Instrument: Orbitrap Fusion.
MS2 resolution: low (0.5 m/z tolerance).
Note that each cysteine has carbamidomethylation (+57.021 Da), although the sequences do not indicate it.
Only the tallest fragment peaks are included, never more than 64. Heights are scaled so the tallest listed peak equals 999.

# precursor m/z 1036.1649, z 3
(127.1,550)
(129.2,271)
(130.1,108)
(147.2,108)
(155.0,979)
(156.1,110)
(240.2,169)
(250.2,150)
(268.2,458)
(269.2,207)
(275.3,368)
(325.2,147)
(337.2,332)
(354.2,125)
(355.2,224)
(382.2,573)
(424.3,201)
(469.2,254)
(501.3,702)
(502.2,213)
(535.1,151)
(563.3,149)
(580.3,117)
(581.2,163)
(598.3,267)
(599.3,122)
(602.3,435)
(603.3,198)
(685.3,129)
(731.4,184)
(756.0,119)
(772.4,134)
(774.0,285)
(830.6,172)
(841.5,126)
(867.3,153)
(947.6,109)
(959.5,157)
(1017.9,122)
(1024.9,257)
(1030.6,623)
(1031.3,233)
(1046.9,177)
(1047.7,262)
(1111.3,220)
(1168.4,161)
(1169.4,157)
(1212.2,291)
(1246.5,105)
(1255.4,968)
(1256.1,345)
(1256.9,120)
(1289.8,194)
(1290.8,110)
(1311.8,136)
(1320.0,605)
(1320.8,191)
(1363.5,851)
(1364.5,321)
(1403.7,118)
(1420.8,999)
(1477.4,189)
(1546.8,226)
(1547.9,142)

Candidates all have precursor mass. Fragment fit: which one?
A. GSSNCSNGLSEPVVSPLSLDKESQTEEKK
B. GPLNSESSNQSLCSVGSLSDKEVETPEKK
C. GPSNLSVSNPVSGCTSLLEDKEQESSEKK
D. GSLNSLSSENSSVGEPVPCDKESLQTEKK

Best fit: B
Matched b and y ions by option: 4 for A, 24 for B, 6 for C and 5 for D.

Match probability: 99%
Peak labels: a2 127.1 | y1-H2O 129.2 | y1 147.2 | b2 155.0 | a3 240.2 | b3-H2O 250.2 | b3 268.2 | y2 275.3 | b4 382.2 | b5 469.2 | y4 501.3 | y4 iso1 502.2 | b6-H2O 580.3 | b6-NH3 581.2 | b6 598.3 | b6 iso1 599.3 | y5 602.3 | y5 iso1 603.3 | b7 685.3 | y6 731.4 | b8 772.4 | y14++ 774.0 | y7 830.6 | y16++ 867.3 | y8 959.5 | parent-H2O+++ 1030.6 | y19++ 1046.9 | y20++ 1111.3 | y21++ 1168.4 | y23++ 1255.4 | y24++ 1320.0 | y25++ 1363.5 | y14 1546.8 | y14 iso1 1547.9